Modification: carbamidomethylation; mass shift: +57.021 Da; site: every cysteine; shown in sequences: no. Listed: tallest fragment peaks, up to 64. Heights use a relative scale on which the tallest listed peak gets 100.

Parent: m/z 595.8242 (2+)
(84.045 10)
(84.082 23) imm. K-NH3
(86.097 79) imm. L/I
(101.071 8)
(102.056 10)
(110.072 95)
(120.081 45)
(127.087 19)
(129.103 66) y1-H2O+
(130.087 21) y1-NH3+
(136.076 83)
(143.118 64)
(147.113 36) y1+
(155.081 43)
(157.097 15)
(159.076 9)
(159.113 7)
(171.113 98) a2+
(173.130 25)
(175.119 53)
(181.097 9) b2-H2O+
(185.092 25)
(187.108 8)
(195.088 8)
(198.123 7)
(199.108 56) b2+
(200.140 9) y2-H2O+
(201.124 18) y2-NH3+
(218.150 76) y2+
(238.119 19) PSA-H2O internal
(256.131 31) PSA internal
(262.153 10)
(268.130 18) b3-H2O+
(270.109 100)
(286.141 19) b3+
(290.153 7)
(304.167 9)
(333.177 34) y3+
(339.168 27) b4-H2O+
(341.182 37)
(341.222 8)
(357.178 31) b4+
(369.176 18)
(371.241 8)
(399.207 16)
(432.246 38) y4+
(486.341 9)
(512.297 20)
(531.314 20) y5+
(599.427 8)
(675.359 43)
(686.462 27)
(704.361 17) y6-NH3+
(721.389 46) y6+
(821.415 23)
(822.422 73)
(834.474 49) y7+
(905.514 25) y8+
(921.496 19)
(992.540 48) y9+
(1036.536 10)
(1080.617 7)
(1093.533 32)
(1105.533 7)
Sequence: TPSAIW(+3.99)VVDAK (90%)
Modifications: oxidation to kynurenine on W6
Precursor mass error: -0.4 ppm
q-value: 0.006
Residues whose order the peaks leave open: T1-P2

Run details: The biological source of the sample is Microbacterium sp. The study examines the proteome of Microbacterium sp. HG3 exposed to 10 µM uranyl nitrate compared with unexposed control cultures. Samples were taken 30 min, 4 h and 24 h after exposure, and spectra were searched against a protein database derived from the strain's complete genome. Sample details: strain: HG3. Digested with trypsin. The peptides were measured on Q Exactive HF.